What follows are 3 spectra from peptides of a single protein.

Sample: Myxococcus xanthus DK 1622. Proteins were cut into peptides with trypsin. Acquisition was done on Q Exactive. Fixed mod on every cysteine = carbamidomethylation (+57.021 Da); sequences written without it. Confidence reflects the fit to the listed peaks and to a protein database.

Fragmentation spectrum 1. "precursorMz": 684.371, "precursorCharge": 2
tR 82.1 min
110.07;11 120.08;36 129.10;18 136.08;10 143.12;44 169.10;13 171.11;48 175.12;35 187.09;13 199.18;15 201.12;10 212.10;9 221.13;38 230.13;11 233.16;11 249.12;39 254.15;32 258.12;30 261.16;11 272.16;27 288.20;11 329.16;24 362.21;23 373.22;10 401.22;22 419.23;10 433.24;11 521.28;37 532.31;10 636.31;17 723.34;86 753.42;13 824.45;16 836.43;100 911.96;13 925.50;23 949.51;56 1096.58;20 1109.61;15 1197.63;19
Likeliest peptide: AVTFLISDFQAR (0.99)
Peaks accounted for:
| m/z | ion |
|---|---|
| 836.43 | y7 |
| 723.34 | y6 |
| 949.51 | y8 |
| 171.11 | b2 |
| 143.12 | a2 |
| 249.12 | TF internal |
| 221.13 | TF-CO internal |
| 521.28 | y4 |
| 120.08 | imm F |
| 175.12 | y1 |
| 254.15 | b3-H2O |
| 272.16 | b3 |
| 362.21 | TFL internal |
| 401.22 | b4-H2O |
| 1096.58 | y9 |
| 1197.63 | y10 |
| 636.31 | y5 |
| 233.16 | FL-CO internal |
| 261.16 | FL internal |
| 201.12 | VT internal |
| 419.23 | b4 |
| 532.31 | b5 |

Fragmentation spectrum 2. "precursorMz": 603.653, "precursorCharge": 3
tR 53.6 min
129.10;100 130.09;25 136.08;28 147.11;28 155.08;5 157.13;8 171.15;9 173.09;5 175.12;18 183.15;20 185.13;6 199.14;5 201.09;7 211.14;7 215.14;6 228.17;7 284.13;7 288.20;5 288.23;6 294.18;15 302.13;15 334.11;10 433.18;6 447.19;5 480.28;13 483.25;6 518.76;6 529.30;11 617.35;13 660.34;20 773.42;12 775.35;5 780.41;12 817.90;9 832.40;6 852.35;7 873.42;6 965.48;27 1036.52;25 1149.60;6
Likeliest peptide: KVVSDMLAGQYHSVFK (0.99)
Peaks accounted for:
| m/z | ion |
|---|---|
| 129.10 | y1-H2O |
| 147.11 | y1 |
| 136.08 | imm Y |
| 965.48 | y8 |
| 1036.52 | y9 |
| 130.09 | y1-NH3 |
| 660.34 | b6 |
| 302.13 | VSD internal |
| 294.18 | y2 |
| 617.35 | y5 |
| 480.28 | y4 |
| 780.41 | y6 |
| 773.42 | b7 |
| 334.11 | SDM internal |
| 171.15 | VV-CO internal |
| 157.13 | LA-CO internal |
| 284.13 | VSD-H2O internal |
| 211.14 | b2-NH3 |
| 228.17 | b2 |
| 1149.60 | y10 |
| 185.13 | LA internal |
| 483.25 | y8++ |
| 518.76 | y9++ |
| 433.18 | VSDM internal |
| 199.14 | VV internal |
| 447.19 | SDML internal |

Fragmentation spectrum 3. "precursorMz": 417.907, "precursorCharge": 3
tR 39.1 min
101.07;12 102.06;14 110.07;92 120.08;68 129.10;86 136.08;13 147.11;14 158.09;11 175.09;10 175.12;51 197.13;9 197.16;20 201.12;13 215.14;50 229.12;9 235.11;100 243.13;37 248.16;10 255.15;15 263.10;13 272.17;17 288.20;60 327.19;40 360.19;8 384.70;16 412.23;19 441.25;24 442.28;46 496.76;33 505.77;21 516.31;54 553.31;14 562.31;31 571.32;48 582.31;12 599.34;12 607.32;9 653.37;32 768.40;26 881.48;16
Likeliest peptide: KLELDHVELR (0.99)
Peaks accounted for:
| m/z | ion |
|---|---|
| 110.07 | imm H |
| 288.20 | y2 |
| 516.31 | y4 |
| 175.12 | y1 |
| 215.14 | LE-CO internal |
| 327.19 | y5++ |
| 243.13 | LE internal |
| 496.76 | y8-H2O++ |
| 653.37 | y5 |
| 562.31 | y9++ |
| 768.40 | y6 |
| 441.25 | y7++ |
| 505.77 | y8++ |
| 412.23 | parent-NH3+++ |
| 881.48 | y7 |
| 384.70 | y6++ |
| 102.06 | imm E |
| 553.31 | y9-H2O++ |
| 201.12 | LD-CO internal |
| 582.31 | b5-NH3 |
| 599.34 | b5 |
| 158.09 | y1-NH3 |
| 229.12 | LD internal |
| 360.19 | b6-NH3++ |

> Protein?
VWFA domain-containing protein (MXAN_5665, Q1D0M0).

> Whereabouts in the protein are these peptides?
KVVSDMLAGQYHSVFK (19-34), AVTFLISDFQAR (176-187), KLELDHVELR (262-271).

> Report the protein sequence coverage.
covered=38; length=293 residues; coverage=13%